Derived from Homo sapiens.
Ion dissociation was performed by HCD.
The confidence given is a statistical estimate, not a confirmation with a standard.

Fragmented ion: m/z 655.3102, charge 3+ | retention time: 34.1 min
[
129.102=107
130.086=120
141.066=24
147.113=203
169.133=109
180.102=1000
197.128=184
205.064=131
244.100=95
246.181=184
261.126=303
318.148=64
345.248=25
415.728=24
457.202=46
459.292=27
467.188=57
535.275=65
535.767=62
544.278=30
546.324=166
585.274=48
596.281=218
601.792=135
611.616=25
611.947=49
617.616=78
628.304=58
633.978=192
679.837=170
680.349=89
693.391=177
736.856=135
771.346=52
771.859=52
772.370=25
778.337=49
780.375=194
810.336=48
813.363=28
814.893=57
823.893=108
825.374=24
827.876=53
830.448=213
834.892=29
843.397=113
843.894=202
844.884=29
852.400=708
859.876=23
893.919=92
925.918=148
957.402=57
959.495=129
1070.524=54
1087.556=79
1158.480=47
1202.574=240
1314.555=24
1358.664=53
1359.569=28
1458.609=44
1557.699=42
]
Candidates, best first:
1. IM(+15.99)GSSNGVDQEHFSNVVK - 99%
Modifications: oxidation on M2
Molecular formula: C82H130N24O30S
Share of listed intensity explained: 68%
Bond coverage: 16 of 17
Source protein: Tropomodulin-3 (TMOD3, Q9NYL9)
Residues: 152-169
Protein's organism: Homo sapiens
Order not fixed by the main ion series: G7-V8
Ion assignments: y1 at 147.113 | y2 at 246.181 | y3 at 345.248 | y4 at 459.292 | y5 at 546.324 | y6 at 693.391 | y7 at 830.448 | y7^2+ at 415.728 | y8 at 959.495 | y9 at 1087.556 | y9^2+ at 544.278 | y10 at 1202.574 | y10^2+ at 601.792 | y12 at 1358.664 | y12^2+ at 679.837 | y13^2+ at 736.856 | y14^2+ at 780.375 | y15^2+ at 823.893 | y16^2+ at 852.400 | y17^2+ at 925.918 | y17^3+ at 617.616 | b2 at 261.126 | b3 at 318.148 | b15^2+ at 810.336 | b16^2+ at 859.876 | y1-H2O at 129.102 | y1-NH3 at 130.086 | y9-NH3 at 1070.524 | y9-H2O^2+ at 535.275 | y9-NH3^2+ at 535.767 | y14-NH3^2+ at 771.859 | y15-H2O^2+ at 814.893 | y16-H2O^2+ at 843.397 | y16-NH3^2+ at 843.894 | y17-CH4SO^2+ at 893.919 | b2-CH4SO at 197.128 | prec-CH4SO^3+ at 633.978 | internal M(+15.99)G at 205.064